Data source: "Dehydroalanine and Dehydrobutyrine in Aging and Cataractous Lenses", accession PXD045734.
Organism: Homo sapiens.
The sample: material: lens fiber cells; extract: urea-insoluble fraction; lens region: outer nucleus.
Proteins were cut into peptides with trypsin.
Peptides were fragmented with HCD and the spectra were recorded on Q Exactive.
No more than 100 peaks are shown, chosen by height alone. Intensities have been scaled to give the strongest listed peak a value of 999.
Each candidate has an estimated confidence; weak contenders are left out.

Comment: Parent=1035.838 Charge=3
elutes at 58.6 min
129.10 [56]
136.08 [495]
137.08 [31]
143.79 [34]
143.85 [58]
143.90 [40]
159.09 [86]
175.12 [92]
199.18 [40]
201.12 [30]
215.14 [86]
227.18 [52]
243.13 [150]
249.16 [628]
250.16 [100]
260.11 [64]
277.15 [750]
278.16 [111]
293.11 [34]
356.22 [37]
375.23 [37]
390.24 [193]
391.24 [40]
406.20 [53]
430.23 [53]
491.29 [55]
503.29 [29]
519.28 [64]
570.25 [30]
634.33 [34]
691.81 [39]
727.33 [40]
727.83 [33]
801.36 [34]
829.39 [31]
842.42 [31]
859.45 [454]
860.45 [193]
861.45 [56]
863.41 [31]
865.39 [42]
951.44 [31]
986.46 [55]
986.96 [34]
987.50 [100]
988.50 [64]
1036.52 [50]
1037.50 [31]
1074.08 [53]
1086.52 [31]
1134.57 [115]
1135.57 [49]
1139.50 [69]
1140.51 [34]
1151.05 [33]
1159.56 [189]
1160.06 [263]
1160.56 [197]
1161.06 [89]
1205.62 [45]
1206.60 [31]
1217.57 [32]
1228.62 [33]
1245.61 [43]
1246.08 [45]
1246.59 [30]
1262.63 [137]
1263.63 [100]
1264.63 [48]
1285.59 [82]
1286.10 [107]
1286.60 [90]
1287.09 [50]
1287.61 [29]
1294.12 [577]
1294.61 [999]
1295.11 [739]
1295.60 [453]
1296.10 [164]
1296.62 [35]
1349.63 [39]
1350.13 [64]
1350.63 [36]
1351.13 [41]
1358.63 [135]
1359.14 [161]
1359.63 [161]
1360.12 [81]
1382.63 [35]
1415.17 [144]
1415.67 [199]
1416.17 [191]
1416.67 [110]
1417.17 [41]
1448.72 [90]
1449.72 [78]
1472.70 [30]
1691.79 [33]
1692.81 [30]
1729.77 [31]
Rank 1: YLLEPGDFRHWNEWGAFQPQMQSLR [99%]
Backbone bonds with an ion: 16 of 24
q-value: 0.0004
Source protein: Beta-crystallin B1 (CRYBB1, P53674)
Termini: one end was not made by the enzyme
Residues whose order the peaks leave open: Y1-L2, P5-D7, F8-H10, N12-E13, P19-Q20, S23-L24
Identified fragments:
ion	m/z
imm Y	136.08
imm Y iso1	137.08
imm W	159.09
y1	175.12
int(LL-CO)	199.18
int(SL)	201.12
int(LE-CO)	215.14
int(LL)	227.18
int(LE)	243.13
a2	249.16
a2 iso1	250.16
int(QM)	260.11
b2	277.15
b2 iso1	278.16
int(LLE)	356.22
y3	375.23
b3	390.24
b3 iso1	391.24
y7^2+	430.23
a4	491.29
y4	503.29
b4	519.28
y5	634.33
b13^2+	829.39
y7-NH3	842.42
y7	859.45
y7 iso1	860.45
y7 iso2	861.45
b16^2+	986.46
b16^2+ iso1	986.96
y8	987.50
y8 iso1	988.50
y9	1134.57
y9 iso1	1135.57
y18-NH3^2+	1151.05
y18^2+	1159.56
y18^2+ iso1	1160.06
y18^2+ iso2	1160.56
y18^2+ iso3	1161.06
y10	1205.62
b10	1228.62
y11-NH3	1245.61
y11	1262.63
y11 iso1	1263.63
y11 iso2	1264.63
y21-NH3^2+	1285.59
y21-NH3^2+ iso1	1286.10
y21-NH3^2+ iso2	1286.60
y21^2+	1294.12
y21^2+ iso1	1294.61
y21^2+ iso2	1295.11
y21^2+ iso3	1295.60
y22-H2O^2+	1349.63
y22-H2O^2+ iso1	1350.13
y22-H2O^2+ iso2	1350.63
y22-H2O^2+ iso3	1351.13
y22^2+	1358.63
y22^2+ iso1	1359.14
y22^2+ iso2	1359.63
y23^2+	1415.17
y23^2+ iso1	1415.67
y23^2+ iso2	1416.17
y23^2+ iso3	1416.67
y12	1448.72
y12 iso1	1449.72
y14	1691.79
y14 iso1	1692.81